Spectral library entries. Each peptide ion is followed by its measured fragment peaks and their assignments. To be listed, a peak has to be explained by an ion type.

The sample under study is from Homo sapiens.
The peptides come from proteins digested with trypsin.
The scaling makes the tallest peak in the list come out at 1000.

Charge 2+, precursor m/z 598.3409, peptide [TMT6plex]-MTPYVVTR
112.087 -- 101 [imm(R-NH3)] | 136.076 -- 50 [imm(Y)] | 157.108 -- 32 [y1-H2O] | 158.092 -- 188 [y1-NH3]
173.128 -- 33 [internal VT-CO] | 175.119 -- 1000 [y1] | 199.109 -- 23 [internal TP] | 201.124 -- 86 [internal VT]
230.170 -- 976 [whole tag] | 233.128 -- 62 [internal PY-CO] | 259.140 -- 349 [y2-NH3] | 261.124 -- 133 [internal PY]
276.167 -- 124 [y2] | 300.191 -- 11 [internal VVT] | 333.216 -- 315 [a1] | 358.208 -- 125 [y3-NH3]
360.191 -- 172 [internal PYV] | 361.211 -- 532 [b1] | 362.171 -- 33 [internal TPY] | 375.235 -- 97 [y3]
434.264 -- 164 [a2] | 444.249 -- 46 [b2-H2O] | 457.280 -- 14 [y4-NH3] | 459.261 -- 78 [internal PYVV]
461.242 -- 51 [internal TPYV] | 462.258 -- 594 [b2] | 474.303 -- 47 [y4] | 541.297 -- 14 [b3-H2O]
559.315 -- 14 [b3] | 589.333 -- 170 [parent-H2O++] | 637.367 -- 62 [y5] | 694.381 -- 136 [a4]
717.393 -- 66 [y6-NH3] | 722.375 -- 973 [b4] | 734.419 -- 676 [y6] | 793.447 -- 282 [a5]
821.443 -- 924 [b5] | 835.468 -- 444 [y7] | 892.519 -- 47 [a6] | 920.513 -- 385 [b6]
Reliability: near certain

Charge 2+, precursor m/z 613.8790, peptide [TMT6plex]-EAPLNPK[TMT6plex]
169.096 -- 17 [internal AP] | 183.149 -- 26 [internal PL-CO] | 211.144 -- 23 [internal PL] | 230.170 -- 660 [whole tag]
325.188 -- 71 [internal PLN] | 331.217 -- 208 [a1] | 359.212 -- 627 [b1] | 376.275 -- 133 [y1]
396.225 -- 23 [internal APLN] | 402.254 -- 202 [a2] | 430.250 -- 481 [b2] | 473.329 -- 1000 [y2]
527.303 -- 82 [b3] | 570.340 -- 26 [y3-NH3] | 587.371 -- 155 [y3] | 605.368 -- 24 [parent-NH3++]
640.385 -- 156 [b4] | 700.457 -- 46 [y4] | 726.439 -- 91 [a5] | 754.430 -- 307 [b5]
797.509 -- 275 [y5] | 868.551 -- 127 [y6]
Reliability: near certain

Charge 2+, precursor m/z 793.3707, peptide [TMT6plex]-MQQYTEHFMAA
102.055 -- 32 [imm(E)] | 110.072 -- 1000 [imm(H)] | 120.081 -- 41 [imm(F)] | 136.076 -- 112 [imm(Y)]
230.170 -- 108 [whole tag] | 239.113 -- 24 [internal EH-CO] | 267.110 -- 34 [internal EH] | 361.210 -- 23 [b1]
489.271 -- 102 [b2] | 589.329 -- 25 [a3] | 617.329 -- 206 [b3] | 752.393 -- 30 [a4]
780.391 -- 117 [b4] | 863.425 -- 73 [b5-H2O] | 881.435 -- 171 [b5] | 982.481 -- 117 [a6]
992.463 -- 41 [b6-H2O] | 1010.484 -- 495 [b6]
Reliability: near certain

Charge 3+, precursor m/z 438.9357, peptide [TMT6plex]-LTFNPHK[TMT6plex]
110.072 -- 234 [imm(H)] | 120.081 -- 444 [imm(F)] | 207.124 -- 61 [internal PH-CO] | 230.170 -- 719 [whole tag]
235.119 -- 154 [internal PH] | 257.171 -- 236 [y2++] | 315.259 -- 55 [a1] | 343.254 -- 307 [b1]
376.276 -- 1000 [y1] | 426.291 -- 41 [b2-H2O] | 444.301 -- 565 [b2] | 495.324 -- 27 [y2-H2O]
513.333 -- 480 [y2] | 563.375 -- 119 [a3] | 573.361 -- 39 [b3-H2O] | 591.371 -- 390 [b3]
610.388 -- 180 [y3] | 677.420 -- 143 [a4] | 705.413 -- 369 [b4]
Reliability: near certain

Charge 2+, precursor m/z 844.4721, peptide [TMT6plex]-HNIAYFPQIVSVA
101.071 -- 70 [imm(Q)] | 120.081 -- 316 [imm(F)] | 136.076 -- 180 [imm(Y)] | 159.113 -- 129 [internal VS-CO]
169.097 -- 16 [internal VS-H2O] | 185.165 -- 34 [internal IV-CO] | 187.108 -- 119 [internal VS] | 189.124 -- 40 [y2]
198.124 -- 136 [internal PQ-CO] | 213.159 -- 25 [internal IV] | 217.133 -- 18 [internal FP-CO] | 226.119 -- 962 [internal PQ]
230.170 -- 55 [whole tag] | 242.149 -- 14 [internal QI] | 245.129 -- 33 [internal FP] | 282.181 -- 52 [internal IVS-H2O]
300.192 -- 16 [internal IVS] | 339.203 -- 247 [internal PQI] | 367.229 -- 126 [b1] | 373.187 -- 92 [internal FPQ]
438.274 -- 44 [internal PQIV] | 453.278 -- 16 [a2] | 481.272 -- 233 [b2] | 486.273 -- 15 [internal FPQI]
488.267 -- 90 [b6++] | 525.301 -- 14 [internal PQIVS] | 536.796 -- 16 [b7++] | 566.362 -- 97 [a3]
594.356 -- 310 [b3] | 600.823 -- 25 [b8++] | 637.397 -- 43 [a4] | 665.393 -- 718 [b4]
800.463 -- 156 [a5] | 810.449 -- 15 [b5-H2O] | 811.432 -- 14 [b5-NH3] | 828.458 -- 973 [b5]
947.532 -- 265 [a6] | 975.527 -- 1000 [b6] | 1172.641 -- 27 [a8] | 1200.639 -- 113 [b8]
Reliability: near certain